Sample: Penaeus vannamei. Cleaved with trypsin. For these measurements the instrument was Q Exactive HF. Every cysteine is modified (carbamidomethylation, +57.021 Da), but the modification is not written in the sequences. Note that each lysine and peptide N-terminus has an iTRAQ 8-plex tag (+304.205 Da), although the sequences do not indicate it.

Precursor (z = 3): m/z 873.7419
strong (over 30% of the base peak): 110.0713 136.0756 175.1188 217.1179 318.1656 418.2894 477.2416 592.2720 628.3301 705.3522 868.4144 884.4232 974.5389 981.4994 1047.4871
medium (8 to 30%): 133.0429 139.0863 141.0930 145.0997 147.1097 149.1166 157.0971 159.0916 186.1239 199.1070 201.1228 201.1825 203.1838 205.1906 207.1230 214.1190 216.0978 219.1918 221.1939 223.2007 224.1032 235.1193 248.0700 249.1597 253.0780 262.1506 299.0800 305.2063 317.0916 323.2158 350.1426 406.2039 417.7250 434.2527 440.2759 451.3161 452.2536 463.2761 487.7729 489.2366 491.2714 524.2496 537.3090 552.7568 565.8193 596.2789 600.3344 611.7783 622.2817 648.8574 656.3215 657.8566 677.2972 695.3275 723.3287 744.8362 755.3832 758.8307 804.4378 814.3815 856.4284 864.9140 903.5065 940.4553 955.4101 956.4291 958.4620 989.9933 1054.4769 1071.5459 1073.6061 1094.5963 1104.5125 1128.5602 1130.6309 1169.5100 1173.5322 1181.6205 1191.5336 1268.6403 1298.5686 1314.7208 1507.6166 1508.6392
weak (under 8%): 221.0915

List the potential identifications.
GTEYEYGSCSSILYLDAGSSR - 0.99

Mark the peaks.
y1 = 175.12 | y2 = 262.15 | y4 = 406.20 | y5 = 477.24 | y6 = 592.27 | y7 = 705.35 | y8 = 868.41 | y9 = 981.50 | y10 = 1094.60 | y11 = 1181.62 | y12 = 1268.64 | b2 = 463.28 | b4 = 755.38 | b5 = 884.42 | b6 = 1047.49 | b7 = 1104.51 | b8 = 1191.53 | b8-H2O = 1173.53 | b11-H2O = 1507.62 | a5 = 856.43 | int. AGS = 216.10 | immonium C(cam) = 133.04 | immonium Y = 136.08